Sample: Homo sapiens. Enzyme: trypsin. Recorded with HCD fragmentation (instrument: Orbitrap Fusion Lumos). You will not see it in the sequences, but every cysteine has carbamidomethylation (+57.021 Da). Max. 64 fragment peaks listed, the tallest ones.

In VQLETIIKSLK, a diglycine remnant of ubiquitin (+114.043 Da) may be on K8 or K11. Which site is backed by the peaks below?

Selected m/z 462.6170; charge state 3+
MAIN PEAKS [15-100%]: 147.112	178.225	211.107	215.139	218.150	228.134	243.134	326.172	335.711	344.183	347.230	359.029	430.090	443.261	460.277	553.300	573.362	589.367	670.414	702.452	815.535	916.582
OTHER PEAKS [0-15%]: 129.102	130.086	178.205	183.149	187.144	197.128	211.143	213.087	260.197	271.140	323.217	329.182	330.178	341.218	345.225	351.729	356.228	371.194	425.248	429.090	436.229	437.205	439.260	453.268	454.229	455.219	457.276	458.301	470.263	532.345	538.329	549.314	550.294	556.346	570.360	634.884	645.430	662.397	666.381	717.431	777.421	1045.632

The location is K8: VQLETIIK[+114.0429]SLK. Ion evidence (y1+ at 147.112, y2+ at 260.197 and y3+ at 347.230) fits K8, not K11.

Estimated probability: 99%
Peak assignments: 129.102 y1-H2O+, 130.086 y1-NH3+, 147.112 y1+, 187.144 internal-TI-CO, 197.128 internal-TI-H2O, 211.107 b2-NH3+, 215.139 internal-TI, 228.134 b2+, 243.134 internal-LE, 260.197 y2+, 326.172 internal-LET-H2O, 330.178 internal-K[+114.0429]S, 341.218 b3+, 344.183 internal-LET, 347.230 y3+, 351.729 y5++, 356.228 internal-IK[+114.0429], 371.194 internal-QLE, 425.248 internal-IK[+114.0429]S-H2O, 443.261 internal-IK[+114.0429]S, 470.263 b4+, 553.300 b5-H2O+, 556.346 internal-IIK[+114.0429]S, 570.360 internal-TIIK[+114.0429], 589.367 y4+, 634.884 y10-H2O++, 666.381 b6-H2O+, 702.452 y5+, 815.535 y6+, 916.582 y7+, 1045.632 y8+